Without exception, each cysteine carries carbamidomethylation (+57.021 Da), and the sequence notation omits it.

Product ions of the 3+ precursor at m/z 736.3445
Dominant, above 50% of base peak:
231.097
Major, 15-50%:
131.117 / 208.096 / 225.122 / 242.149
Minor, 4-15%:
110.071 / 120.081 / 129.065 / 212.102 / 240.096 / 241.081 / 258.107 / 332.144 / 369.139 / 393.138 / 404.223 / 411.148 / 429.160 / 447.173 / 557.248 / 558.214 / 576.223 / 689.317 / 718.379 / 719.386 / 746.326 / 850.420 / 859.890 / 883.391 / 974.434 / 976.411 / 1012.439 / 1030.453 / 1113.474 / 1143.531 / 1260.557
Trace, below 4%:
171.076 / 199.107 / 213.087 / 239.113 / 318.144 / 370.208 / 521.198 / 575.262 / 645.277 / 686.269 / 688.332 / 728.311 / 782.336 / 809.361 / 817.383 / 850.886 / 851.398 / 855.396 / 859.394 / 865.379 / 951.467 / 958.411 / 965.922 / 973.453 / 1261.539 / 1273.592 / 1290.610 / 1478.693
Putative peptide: LQQESTFLFHGNKTEDTPD
Confidence in the match: 0.99
Calculated mass: 2206.0178 Da
Mass error: -2.8 ppm
Share of listed intensity explained: 56%
Protein: Nuclear pore complex protein Nup50 (NUP50, Q9UKX7)
Residues: 230-248
Organism: Homo sapiens
Precursor neutral mass: 2206.012 Da
Peak identities: immonium H (110.07), immonium F (120.08), internal-TP (199.11), y2-H2O (213.09), b2-NH3 (225.12), y2 (231.10), internal-QE-H2O (240.10), b2 (242.15), internal-QE (258.11), y3 (332.14), b3 (370.21), y4-H2O (429.16), y4 (447.17), y10++ (557.25), y5-H2O (558.21), y5 (576.22), b7-NH3 (817.38), y9-H2O (958.41), y17-H2O++ (974.43), y9 (976.41), y10 (1113.47), y11 (1260.56)

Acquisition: organism=Homo sapiens. These are HCD spectra.